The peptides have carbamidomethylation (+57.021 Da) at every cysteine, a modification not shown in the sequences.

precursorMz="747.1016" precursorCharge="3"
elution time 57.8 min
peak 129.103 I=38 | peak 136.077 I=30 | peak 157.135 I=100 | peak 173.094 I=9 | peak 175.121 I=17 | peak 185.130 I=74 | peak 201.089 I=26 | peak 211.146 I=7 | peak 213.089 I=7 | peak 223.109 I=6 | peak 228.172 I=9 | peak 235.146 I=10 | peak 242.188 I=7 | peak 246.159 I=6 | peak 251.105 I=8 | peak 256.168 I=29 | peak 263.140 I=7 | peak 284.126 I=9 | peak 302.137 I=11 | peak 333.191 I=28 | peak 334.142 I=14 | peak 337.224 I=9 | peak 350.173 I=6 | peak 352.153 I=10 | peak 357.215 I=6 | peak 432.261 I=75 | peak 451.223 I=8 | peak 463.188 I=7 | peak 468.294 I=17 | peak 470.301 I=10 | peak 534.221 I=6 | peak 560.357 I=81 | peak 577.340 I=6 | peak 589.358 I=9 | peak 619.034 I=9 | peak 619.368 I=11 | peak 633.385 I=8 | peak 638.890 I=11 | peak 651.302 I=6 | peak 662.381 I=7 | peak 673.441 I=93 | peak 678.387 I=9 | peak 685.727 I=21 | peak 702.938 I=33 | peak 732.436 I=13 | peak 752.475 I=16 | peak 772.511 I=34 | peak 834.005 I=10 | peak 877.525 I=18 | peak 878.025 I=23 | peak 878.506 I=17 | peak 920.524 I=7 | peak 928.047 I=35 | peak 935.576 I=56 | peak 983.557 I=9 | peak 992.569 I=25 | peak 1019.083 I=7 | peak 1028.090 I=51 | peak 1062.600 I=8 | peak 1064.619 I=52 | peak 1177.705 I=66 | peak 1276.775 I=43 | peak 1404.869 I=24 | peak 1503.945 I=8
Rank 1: ALAETSYVKVLEYVIKVSAR
Certainty: high, 99%
Lower-ranked matches: none close
PTMs: none; Elemental formula: C103H171N25O30; Calculated mass: 2238.2624 Da; Precursor mass error: +9.2 ppm; Share of listed intensity explained: 89%; Cleavages seen: 18 of 19; Protein match: Melanoma-associated antigen 1 (MAGEA1, P43355); Location: 270-289; Observed mass: 2238.283 Da; Order not shown by the fragments: A1-L2
Peak labels: 136.077 is imm(Y), 157.135 is a2+, 173.094 is AE-CO internal, 175.121 is y1+, 185.130 is b2+, 201.089 is AE internal, 223.109 is SY-CO internal, 228.172 is a3+, 235.146 is YV-CO internal, 242.188 is IK internal, 246.159 is y2+, 251.105 is SY internal, 256.168 is b3+, 263.140 is YV internal, 284.126 is AET-H2O internal, 302.137 is AET internal, 333.191 is y3+, 334.142 is TSY-H2O internal, 337.224 is y6++, 350.173 is SYV internal, 352.153 is TSY internal, 432.261 is y4+, 451.223 is TSYV internal, 468.294 is y8++, 470.301 is KVLE internal, 560.357 is y5+, 589.358 is y10++, 638.890 is y11++, 673.441 is y6+, 685.727 is y18+++, 702.938 is y12++, 752.475 is y13++, 772.511 is y7+, 834.005 is y14++, 877.525 is y15++, 878.025 is y15++ iso1, 928.047 is y16++, 935.576 is y8+, 983.557 is y17-H2O++, 992.569 is y17++, 1019.083 is y18-H2O++, 1028.090 is y18++, 1062.600 is b10+, 1064.619 is y9+, 1177.705 is y10+, 1276.775 is y11+, 1404.869 is y12+, 1503.945 is y13+

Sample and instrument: Organism(s): Homo sapiens. Proteins were digested with trypsin. Dissociation method: HCD.